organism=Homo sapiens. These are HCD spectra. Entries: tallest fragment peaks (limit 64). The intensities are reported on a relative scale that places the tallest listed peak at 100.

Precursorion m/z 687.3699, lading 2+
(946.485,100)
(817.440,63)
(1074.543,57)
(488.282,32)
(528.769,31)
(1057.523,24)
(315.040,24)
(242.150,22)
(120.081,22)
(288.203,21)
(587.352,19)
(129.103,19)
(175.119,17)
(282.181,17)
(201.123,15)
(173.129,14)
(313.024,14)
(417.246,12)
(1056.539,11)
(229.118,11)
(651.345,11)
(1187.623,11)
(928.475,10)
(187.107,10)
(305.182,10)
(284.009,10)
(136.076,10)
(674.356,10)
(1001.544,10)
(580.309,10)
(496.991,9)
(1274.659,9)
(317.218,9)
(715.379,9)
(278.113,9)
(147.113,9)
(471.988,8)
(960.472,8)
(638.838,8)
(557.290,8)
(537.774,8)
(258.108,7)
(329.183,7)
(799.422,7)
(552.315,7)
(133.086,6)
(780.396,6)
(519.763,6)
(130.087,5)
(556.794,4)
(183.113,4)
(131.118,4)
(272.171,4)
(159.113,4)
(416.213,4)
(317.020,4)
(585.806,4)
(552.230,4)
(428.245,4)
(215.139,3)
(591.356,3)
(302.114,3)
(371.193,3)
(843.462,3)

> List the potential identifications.
- VSIQEETVAELR	0.99

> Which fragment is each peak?
946.485: y8+, 817.440: y7+, 1074.543: y9+, 488.282: y4+, 528.769: y9-H2O++, 1057.523: y9-NH3+, 242.150: internal IQ, 288.203: y2+, 587.352: y5+, 175.119: y1+, 282.181: b3-H2O+, 201.123: internal SI, 173.129: internal SI-CO, 417.246: y3+, 1056.539: y9-H2O+, 1187.623: y10+, 928.475: y8-H2O+, 187.107: b2+, 1274.659: y11+, 557.290: b5+, 537.774: y9++, 258.108: internal QE, 329.183: internal SIQ, 183.113: internal SI-H2O, 159.113: a2+, 585.806: y10-NH3++, 428.245: b4+, 371.193: internal IQE

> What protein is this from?
Proteasome activator complex subunit 3 (PSME3, P61289), residues 155 to 166.